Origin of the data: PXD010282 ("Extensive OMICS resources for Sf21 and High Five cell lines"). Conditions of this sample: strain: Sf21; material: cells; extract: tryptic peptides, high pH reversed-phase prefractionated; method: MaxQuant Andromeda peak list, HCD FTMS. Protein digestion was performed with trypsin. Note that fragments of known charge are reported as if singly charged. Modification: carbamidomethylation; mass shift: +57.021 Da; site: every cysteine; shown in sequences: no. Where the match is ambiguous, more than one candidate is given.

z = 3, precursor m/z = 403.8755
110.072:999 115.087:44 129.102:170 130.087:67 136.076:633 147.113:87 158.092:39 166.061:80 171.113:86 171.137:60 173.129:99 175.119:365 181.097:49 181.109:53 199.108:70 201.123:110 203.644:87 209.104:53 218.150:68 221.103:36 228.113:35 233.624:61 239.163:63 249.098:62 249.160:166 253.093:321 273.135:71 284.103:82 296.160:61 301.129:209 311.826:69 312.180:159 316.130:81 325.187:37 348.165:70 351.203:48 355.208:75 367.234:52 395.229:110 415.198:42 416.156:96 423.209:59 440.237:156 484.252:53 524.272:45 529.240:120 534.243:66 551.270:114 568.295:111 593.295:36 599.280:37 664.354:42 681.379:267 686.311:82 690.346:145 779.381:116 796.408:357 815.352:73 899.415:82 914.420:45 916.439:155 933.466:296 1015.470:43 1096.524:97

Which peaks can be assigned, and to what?
175.119 → y1 +R
312.180 → y2 +H
440.237 → y3 +Q
568.295 → y4 +Q
681.379 → y5 +L
796.408 → y6 +D
933.466 → y7 +H
311.826 → y7 3+
1096.524 → y8 +Y
529.240 → b4
158.092 → y1-NH3
423.209 → y3-NH3
551.270 → y4-NH3
664.354 → y5-NH3
779.381 → y6-NH3
916.439 → y7-NH3
249.160 → a2
253.093 → internal-HD
273.135 → internal-YH-CO
301.129 → internal-YH
416.156 → internal-YHD
110.072 → imm H
136.076 → imm Y

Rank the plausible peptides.
LYHDLQQHR 99%